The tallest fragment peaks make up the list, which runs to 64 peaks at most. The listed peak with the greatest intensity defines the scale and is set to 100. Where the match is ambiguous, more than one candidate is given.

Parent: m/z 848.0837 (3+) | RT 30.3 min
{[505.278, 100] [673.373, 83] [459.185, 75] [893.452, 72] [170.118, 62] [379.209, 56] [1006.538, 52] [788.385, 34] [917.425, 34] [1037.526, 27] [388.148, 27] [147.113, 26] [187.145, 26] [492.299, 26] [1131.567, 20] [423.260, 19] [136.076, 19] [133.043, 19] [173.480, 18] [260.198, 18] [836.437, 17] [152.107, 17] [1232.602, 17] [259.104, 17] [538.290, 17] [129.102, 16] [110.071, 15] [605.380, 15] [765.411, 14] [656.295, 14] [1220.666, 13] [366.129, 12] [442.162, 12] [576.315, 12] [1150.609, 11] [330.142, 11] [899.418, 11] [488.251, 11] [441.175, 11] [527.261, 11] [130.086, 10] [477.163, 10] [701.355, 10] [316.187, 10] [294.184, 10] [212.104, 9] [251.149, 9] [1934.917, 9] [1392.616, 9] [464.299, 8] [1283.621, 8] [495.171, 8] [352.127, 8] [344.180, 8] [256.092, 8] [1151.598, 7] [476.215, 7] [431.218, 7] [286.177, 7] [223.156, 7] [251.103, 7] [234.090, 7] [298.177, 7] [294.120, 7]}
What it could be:
- IQHILC(+57.02)TGNLC(+57.02)TK(+86.04)ESYDYLK, 90%
Modified residues: carbamidomethylation on C6, carbamidomethylation on C11 and hydroxyisobutyrylation on K13; Calculated monoisotopic mass: 2541.2243 Da; Error: +1.9 ppm; Explained intensity: 38%; Protein: Vacuolar protein sorting-associated protein 29 (Vps29, Q9QZ88); Protein positions: 31-50; Taxon: Mus musculus
What each peak is: 147.11 y1, 260.20 y2, 423.26 y3, 538.29 y4, 701.36 y5, 788.39 y6, 917.43 y7, 1131.57 y8, 1232.60 y9, 379.21 b3, 492.30 b4, 605.38 b5, 765.41 b6, 1037.53 b9, 1150.61 b10, 129.10 y1-H2O, 130.09 y1-NH3, 899.42 y7-H2O, 294.18 b5-H2O++, 464.30 a4, 366.13 int SYD, 431.22 int K(+86.04)ES, 442.16 int YDY, 495.17 int ESYD, 110.07 H immonium, 133.04 C(cam) immonium, 136.08 Y immonium

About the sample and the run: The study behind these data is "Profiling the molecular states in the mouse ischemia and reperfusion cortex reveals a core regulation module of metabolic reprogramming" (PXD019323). Source species: Mus musculus. Digested with trypsin. MS instrument: Q Exactive Plus | fragmentation: HCD.